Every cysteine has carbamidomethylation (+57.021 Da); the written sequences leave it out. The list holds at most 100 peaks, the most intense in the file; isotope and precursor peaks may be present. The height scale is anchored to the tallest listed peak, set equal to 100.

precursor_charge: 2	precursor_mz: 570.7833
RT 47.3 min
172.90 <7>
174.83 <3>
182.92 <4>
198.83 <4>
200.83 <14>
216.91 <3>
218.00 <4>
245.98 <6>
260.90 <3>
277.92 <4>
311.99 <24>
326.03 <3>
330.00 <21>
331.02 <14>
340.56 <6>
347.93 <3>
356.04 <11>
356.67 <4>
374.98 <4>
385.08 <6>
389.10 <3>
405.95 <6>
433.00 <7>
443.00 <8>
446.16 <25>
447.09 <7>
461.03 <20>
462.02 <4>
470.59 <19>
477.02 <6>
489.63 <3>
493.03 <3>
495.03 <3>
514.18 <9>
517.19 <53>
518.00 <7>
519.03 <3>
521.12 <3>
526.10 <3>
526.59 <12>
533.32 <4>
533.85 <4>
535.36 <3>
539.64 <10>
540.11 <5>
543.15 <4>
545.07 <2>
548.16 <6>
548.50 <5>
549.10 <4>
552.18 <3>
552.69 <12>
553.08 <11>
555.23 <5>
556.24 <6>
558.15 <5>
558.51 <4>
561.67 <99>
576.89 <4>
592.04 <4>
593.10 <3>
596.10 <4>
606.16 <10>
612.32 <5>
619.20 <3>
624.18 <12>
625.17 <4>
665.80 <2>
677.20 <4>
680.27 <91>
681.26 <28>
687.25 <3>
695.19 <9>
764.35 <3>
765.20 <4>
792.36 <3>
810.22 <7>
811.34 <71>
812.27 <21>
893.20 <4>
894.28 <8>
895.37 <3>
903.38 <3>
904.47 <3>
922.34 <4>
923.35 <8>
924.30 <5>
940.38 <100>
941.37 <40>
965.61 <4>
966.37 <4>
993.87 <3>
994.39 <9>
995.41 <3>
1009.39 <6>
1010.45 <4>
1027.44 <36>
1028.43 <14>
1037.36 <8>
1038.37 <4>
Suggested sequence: LSEMYADLAK
Probability: 99%
Molecular formula: C50H81N11O17S; Error: -1.1 ppm; Bonds covered: 9 of 9; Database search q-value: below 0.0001; Measured neutral mass: 1139.552 Da; Order taken from the database: none
Ions assigned: 218.00 y2 | 446.16 y4 | 517.19 y5 | 680.27 y6 | 811.34 y7 | 940.38 y8 | 470.59 y8^2 | 1027.44 y9 | 514.18 y9^2 | 330.00 b3 | 461.03 b4 | 624.18 b5 | 695.19 b6 | 810.22 b7 | 994.39 b9 | 922.34 y8-H2O | 1009.39 y9-H2O | 182.92 b2-H2O | 311.99 b3-H2O | 443.00 b4-H2O | 606.16 b5-H2O | 677.20 b6-H2O | 561.67 precursor-H2O^2 | 447.09 y4 M+1 | 462.02 b4 M+1 | 518.00 y5 M+1 | 625.17 b5 M+1 | 681.26 y6 M+1 | 812.27 y7 M+1 | 941.37 y8 M+1 | 995.41 b9 M+1 | 1028.43 y9 M+1

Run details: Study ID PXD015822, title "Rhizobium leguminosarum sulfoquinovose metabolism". organism=Rhizobium cf. leguminosarum. Experimental condition: material: whole cell lysate; treatment: sulfoquinovose. Cleaved with trypsin. Acquisition: CID on LTQ Orbitrap Elite. Fragment tolerance: 0.5 m/z.